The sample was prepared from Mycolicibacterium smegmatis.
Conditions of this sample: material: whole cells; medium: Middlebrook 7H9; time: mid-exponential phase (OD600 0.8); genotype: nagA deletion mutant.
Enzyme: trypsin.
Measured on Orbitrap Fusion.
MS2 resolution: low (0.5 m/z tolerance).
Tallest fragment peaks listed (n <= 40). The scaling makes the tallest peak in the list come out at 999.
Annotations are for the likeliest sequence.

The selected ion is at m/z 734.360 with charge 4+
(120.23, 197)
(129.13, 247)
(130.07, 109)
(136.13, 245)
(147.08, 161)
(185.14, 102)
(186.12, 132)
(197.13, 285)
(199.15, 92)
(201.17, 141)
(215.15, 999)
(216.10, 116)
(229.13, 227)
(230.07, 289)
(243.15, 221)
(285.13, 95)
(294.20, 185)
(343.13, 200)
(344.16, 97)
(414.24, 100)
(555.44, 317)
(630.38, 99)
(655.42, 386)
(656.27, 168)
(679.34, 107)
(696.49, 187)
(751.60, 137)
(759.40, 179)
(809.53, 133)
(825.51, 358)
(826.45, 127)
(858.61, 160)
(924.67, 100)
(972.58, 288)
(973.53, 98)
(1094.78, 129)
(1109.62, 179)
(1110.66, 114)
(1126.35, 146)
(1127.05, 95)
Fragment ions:
147.08 y1
294.20 y2
229.13 y3++
655.42 y5
825.51 y7
972.58 y8
1109.62 y9
555.44 y9++
630.38 y15+++
679.34 y16+++
1126.35 y18++
243.15 b2
129.13 y1-H2O
215.15 a2
120.23 imm(F)
136.13 imm(Y)
656.27 y5 isotope
826.45 y7 isotope
973.53 y8 isotope
1110.66 y9 isotope
Rank 1: EIIDNVTDM[Oxidation]AHFFYIHFGLPTYFK (fairly confident)
Bonds covered: 11 of 23
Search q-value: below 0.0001
Organism: Mycolicibacterium smegmatis